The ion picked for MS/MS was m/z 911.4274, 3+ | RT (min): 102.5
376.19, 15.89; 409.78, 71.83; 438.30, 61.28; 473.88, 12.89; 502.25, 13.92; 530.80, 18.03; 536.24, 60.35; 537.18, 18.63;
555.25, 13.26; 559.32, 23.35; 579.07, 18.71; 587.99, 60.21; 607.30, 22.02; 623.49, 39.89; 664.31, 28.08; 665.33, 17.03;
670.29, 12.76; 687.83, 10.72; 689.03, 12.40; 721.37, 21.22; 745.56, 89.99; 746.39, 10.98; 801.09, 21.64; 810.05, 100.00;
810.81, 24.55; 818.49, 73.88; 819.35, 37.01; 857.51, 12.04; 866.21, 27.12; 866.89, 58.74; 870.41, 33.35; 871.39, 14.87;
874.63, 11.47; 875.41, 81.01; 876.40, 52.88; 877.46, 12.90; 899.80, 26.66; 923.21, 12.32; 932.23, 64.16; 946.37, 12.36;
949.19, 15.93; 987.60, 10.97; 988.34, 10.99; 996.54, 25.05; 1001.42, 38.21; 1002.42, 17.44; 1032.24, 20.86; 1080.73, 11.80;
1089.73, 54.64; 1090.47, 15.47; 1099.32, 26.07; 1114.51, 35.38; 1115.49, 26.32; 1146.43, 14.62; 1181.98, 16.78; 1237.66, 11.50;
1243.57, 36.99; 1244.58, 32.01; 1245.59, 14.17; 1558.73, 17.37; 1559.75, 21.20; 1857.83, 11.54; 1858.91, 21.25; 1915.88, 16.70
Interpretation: LQEALDAEMLEDEAGGGGAGPGGAC[+57.0215]K[+229.1629]
Match confidence: confident, 99%
Formula: C109[13C]4H183N30[15N]O43S2; Calculated mass: 2731.2632 Da; Precursor mass error: -1.0 ppm; Explained intensity: 81%; Precursor neutral mass: 2731.260 Da
Fragment ions: y16++ = 810.05 | y15++ = 745.56 | y7 = 875.41 | y6 = 818.49 | y6++ = 409.78 | y18++ = 932.23 | y7++ = 438.30 | y2 = 536.24 | y12++ = 587.99 | y17++ = 866.89 | y21++ = 1089.73 | y7 isotope = 876.40 | y13++ = 623.49 | b9 = 1001.42 | y6 isotope = 819.35 | b11 = 1243.57 | b10 = 1114.51 | b8 = 870.41 | b11 isotope = 1244.58 | y4 = 664.31 | b10 isotope = 1115.49 | y19++ = 996.54 | y11++ = 559.32 | y3 = 607.30 | y5 = 721.37 | y20++ = 1032.24 | y2 isotope = 537.18 | y10++ = 530.80 | b9 isotope = 1002.42 | b14 = 1558.73 | y23++ = 1181.98 | y1 = 376.19 | b24-H2O++ or b24-NH3++ = 1090.47 | b8 isotope = 871.39 | y22++ = 1146.43 | y9++ = 502.25 | b5 = 555.25 | y8++ = 473.88 | b6 = 670.29 | y8 = 946.37 | y17-H2O++ or y7-H2O = 857.51 | b19 = 1857.83 | y19-H2O++ = 987.60 | y14++ = 687.83

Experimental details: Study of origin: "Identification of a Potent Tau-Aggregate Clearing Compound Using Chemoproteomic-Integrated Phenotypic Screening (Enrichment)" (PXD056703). Species: Homo sapiens. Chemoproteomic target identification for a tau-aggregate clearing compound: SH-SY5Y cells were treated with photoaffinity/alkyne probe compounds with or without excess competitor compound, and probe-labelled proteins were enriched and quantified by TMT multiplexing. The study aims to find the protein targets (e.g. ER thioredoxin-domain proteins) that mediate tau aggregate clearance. Sample conditions: strain: SH-SY5Y; material: cell lysate; extract: streptavidin enrichment of probe-labelled proteins. The enzyme used for digestion was trypsin. Fragmentation by CID; spectra measured on Orbitrap Fusion Lumos. MS2 resolution: low (0.5 m/z tolerance).